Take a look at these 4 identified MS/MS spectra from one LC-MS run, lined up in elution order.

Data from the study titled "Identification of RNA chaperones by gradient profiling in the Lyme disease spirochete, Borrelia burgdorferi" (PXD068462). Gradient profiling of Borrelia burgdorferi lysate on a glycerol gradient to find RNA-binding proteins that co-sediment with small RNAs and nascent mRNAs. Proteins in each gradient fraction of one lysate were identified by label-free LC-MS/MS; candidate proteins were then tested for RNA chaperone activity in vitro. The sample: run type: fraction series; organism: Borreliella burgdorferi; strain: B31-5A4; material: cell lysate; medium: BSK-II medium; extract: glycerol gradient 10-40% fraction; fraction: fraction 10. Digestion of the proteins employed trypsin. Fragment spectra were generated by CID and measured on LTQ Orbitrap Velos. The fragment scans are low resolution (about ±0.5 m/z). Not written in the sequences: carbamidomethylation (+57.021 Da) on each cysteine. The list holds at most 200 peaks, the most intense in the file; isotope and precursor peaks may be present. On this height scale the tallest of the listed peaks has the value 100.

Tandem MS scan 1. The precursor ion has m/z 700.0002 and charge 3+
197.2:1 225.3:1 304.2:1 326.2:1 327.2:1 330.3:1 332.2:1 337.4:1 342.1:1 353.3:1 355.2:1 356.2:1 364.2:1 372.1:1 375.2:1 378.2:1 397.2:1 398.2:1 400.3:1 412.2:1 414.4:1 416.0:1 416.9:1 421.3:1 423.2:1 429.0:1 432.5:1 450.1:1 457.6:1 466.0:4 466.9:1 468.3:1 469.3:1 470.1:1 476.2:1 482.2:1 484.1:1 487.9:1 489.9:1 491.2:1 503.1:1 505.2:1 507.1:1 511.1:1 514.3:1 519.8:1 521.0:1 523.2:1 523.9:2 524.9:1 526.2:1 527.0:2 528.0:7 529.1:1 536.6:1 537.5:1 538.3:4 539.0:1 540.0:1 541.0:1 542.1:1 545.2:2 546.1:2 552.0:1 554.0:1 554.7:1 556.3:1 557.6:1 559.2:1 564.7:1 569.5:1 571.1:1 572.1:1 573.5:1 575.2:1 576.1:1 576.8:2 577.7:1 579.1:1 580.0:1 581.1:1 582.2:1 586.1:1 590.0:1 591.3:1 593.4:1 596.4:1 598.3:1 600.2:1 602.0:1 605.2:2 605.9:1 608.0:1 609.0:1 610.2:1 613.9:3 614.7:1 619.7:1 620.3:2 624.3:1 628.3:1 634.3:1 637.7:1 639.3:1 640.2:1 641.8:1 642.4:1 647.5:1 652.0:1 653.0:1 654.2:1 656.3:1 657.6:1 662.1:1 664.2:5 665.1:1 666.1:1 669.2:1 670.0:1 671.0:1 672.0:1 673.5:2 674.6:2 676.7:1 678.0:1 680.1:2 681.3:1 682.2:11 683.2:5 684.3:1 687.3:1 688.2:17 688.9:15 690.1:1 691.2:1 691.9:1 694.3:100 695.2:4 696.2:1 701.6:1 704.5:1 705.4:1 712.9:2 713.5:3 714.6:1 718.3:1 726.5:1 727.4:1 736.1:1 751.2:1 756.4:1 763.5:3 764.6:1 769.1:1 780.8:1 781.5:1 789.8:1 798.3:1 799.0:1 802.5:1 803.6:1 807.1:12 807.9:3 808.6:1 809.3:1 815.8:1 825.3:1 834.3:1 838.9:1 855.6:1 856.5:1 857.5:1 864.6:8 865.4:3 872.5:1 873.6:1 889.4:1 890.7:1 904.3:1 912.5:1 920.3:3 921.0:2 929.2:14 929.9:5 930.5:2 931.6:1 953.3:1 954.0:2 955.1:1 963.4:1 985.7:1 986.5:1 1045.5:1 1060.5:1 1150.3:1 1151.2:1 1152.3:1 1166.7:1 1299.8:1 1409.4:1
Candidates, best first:
#1 QIEDSTSEYDKEKLQER	secure
Bonds covered: 6 of 16
Assignments:
- 694.3: p-H2O+++
- 929.2: y15++
- 807.1: y13++
- 864.6: y14++
- 466.0: y7++
- 763.5: y12++
- 576.8: y14+++
- 673.5: y5+

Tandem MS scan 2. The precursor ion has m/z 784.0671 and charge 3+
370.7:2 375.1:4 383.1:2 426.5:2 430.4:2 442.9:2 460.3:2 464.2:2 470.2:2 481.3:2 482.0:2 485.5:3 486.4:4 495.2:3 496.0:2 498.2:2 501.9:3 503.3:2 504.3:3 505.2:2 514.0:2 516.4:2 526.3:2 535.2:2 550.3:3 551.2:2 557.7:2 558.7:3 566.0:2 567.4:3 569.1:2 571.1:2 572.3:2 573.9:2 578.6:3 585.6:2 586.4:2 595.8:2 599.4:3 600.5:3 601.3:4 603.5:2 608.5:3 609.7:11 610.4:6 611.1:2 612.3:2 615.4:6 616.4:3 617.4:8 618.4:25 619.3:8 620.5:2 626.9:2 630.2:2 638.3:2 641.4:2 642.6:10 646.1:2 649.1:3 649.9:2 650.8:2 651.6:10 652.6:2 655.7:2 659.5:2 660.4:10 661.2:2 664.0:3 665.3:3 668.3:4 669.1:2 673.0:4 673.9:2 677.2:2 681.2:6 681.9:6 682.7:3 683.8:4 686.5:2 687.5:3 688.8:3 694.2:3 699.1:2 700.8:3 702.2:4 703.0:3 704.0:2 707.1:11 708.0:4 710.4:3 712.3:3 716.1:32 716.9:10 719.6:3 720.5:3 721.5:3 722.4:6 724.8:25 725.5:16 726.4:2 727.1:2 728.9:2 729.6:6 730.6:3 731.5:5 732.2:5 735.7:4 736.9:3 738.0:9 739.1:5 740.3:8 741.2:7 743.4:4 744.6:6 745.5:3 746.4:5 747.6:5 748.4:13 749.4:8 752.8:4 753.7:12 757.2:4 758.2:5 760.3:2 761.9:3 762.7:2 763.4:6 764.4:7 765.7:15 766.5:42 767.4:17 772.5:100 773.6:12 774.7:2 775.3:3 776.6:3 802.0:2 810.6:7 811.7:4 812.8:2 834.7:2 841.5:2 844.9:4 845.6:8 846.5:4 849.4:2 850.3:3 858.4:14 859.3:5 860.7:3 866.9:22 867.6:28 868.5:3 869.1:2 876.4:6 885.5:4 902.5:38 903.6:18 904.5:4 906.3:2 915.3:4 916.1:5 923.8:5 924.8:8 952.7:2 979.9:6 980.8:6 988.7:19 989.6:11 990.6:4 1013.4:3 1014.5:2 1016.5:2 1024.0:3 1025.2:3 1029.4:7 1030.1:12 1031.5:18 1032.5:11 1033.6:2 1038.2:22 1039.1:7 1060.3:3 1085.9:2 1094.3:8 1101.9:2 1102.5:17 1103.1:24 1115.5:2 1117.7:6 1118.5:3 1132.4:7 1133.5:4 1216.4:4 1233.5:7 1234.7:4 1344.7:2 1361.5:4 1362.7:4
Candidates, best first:
#1 NTSKAINFIQTTEGNLNEVEK	secure
Bonds covered: 14 of 20
Assignments:
- 902.5: y8+
- 716.1: b13-H2O++
- 618.4: y5+
- 724.8: b13++
- 1038.2: b19++
- 866.9: b16++
- 988.7: b18++
- 903.6: y8+ iso1
- 1031.5: y9+
- 1102.5: b20++
- 753.7: b14++
- 1032.5: y9+ iso1
- 609.7: b11++
- 651.6: b12-H2O++
- 660.4: b12++
- 738.0: y13++
- 924.8: y16++
- 617.4: y11++
- 845.6: y7+
- 619.3: y5+ iso1
- 1233.5: y11+
- 1117.7: b10+
- 615.4: b6+
- 876.4: b8+
- 731.5: y6+
- 375.1: y3+
- 1234.7: y11+ iso1
- 846.5: y7+ iso1
- 504.3: y4+
- 616.4: b6+ iso1

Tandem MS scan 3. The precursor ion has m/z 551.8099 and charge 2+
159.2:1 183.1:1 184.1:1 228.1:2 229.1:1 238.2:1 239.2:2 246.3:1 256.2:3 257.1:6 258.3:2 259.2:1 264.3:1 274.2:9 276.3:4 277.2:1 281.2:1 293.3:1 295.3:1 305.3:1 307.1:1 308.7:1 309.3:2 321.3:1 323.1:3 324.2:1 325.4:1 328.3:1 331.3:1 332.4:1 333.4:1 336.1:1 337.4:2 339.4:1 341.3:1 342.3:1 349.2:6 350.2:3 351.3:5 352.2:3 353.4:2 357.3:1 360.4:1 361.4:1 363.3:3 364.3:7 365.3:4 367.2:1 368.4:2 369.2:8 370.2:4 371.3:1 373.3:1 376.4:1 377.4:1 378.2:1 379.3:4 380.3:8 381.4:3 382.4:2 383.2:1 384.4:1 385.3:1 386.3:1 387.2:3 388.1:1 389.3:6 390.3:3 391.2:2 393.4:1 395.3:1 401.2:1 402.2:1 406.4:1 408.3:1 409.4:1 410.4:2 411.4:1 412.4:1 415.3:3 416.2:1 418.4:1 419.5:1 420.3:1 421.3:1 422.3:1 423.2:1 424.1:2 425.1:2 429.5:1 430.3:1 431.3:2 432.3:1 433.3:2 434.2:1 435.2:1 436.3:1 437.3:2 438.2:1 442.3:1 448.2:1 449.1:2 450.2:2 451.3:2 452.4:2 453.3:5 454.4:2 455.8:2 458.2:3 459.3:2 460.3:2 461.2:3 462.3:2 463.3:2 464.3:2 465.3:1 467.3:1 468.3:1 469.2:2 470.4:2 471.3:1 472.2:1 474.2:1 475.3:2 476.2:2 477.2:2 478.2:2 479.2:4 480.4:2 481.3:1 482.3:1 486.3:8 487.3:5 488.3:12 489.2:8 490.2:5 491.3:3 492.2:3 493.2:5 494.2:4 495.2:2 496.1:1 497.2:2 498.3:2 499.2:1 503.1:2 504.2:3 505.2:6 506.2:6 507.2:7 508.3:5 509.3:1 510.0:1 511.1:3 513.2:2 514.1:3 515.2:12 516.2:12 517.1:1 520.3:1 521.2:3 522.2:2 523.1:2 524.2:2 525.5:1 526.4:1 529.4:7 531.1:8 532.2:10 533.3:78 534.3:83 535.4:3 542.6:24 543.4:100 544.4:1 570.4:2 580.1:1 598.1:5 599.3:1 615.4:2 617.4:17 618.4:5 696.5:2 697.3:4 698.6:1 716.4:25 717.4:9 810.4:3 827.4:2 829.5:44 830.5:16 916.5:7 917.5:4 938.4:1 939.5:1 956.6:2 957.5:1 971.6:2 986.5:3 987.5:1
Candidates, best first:
#1 WSLVEVLEK	secure
Bonds covered: 7 of 8
Assignments:
- 829.5: y7+
- 716.4: y6+
- 542.6: p-H2O++
- 617.4: y5+
- 830.5: y7+ iso1
- 488.3: y4+
- 274.2: b2+
- 717.4: y6+ iso1
- 369.2: b3-H2O+
- 486.3: b4+
- 916.5: y8+
- 389.3: y3+
- 618.4: y5+ iso1
- 917.5: y8+ iso1
- 276.3: y2+
- 256.2: b2-H2O+
- 387.2: b3+

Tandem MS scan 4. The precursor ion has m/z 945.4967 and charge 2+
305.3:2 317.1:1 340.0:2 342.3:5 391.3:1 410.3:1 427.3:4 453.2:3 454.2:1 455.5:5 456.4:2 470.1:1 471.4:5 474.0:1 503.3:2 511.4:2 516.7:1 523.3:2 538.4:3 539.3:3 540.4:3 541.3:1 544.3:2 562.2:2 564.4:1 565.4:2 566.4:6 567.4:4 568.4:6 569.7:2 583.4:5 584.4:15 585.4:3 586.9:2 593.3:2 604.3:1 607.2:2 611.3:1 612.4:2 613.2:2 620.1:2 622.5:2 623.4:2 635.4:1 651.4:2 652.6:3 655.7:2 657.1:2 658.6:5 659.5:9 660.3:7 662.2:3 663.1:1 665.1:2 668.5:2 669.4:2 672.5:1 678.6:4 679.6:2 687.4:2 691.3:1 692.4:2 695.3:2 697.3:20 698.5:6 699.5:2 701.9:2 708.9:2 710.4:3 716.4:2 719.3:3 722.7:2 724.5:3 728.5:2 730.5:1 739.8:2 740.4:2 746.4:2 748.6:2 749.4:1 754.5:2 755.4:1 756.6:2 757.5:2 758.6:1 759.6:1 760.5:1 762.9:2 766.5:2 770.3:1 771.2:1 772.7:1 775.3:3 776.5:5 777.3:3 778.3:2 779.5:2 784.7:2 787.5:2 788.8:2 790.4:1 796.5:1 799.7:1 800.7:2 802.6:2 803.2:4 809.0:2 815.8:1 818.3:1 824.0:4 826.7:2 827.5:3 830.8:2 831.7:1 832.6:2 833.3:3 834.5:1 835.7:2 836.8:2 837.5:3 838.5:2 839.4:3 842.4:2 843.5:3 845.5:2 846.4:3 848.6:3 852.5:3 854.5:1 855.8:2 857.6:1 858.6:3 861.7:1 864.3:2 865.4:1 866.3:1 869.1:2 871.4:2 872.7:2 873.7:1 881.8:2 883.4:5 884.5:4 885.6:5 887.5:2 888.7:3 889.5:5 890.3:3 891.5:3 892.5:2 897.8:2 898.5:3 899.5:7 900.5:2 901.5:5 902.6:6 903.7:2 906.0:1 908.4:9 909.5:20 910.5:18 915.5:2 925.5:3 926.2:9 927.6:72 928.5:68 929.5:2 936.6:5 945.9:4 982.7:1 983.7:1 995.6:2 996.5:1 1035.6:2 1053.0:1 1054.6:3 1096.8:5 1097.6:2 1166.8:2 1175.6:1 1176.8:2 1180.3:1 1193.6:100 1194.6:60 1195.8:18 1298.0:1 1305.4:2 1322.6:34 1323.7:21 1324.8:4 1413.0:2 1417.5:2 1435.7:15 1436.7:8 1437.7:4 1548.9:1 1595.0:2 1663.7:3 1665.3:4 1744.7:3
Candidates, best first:
#1 LIDILEPTSALMDSLMK	secure
Bonds covered: 6 of 16
Assignments:
- 1193.6: y11+
- 1194.6: y11+ iso1
- 1322.6: y12+
- 1323.7: y12+ iso1
- 697.3: b6+
- 1435.7: y13+
- 908.4: y8+
- 1436.7: y13+ iso1
- 698.5: b6+ iso1
- 568.4: b5+
- 776.5: b7-H2O+
- 342.3: b3+
- 427.3: a4+
- 540.4: a5+
- 837.5: y7+
- 777.3: b7-H2O+ iso1
- 669.4: a6+
- 838.5: y7+ iso1